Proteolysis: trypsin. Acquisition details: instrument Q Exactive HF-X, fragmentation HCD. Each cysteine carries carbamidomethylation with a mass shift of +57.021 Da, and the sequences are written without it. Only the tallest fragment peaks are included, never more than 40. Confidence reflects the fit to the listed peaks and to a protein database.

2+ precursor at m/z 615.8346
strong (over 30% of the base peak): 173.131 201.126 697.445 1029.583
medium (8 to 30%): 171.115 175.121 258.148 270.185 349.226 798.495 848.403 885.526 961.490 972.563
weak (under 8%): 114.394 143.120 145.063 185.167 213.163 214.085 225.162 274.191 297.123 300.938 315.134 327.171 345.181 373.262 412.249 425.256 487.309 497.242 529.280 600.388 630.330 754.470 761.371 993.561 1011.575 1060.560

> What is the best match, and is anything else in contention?
1. AVVLSMTPQER, probability 0.90

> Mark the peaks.
a2	143.120
b2	171.115
y1	175.121
b3	270.185
y4	529.280
y5	630.330
y6	761.371
y7	848.403
y8	961.490
y9	1060.560
Probable second peptide in the scan: SLGSSTPINVVR, 2+, precursor 615.36. Ions: b2 201.126, b3 258.148, y2 274.191, b4 345.181, y3 373.262, y4 487.309, y5 600.388, y6 697.445, y7 798.495, y8 885.526, y9 972.563, y10 1029.583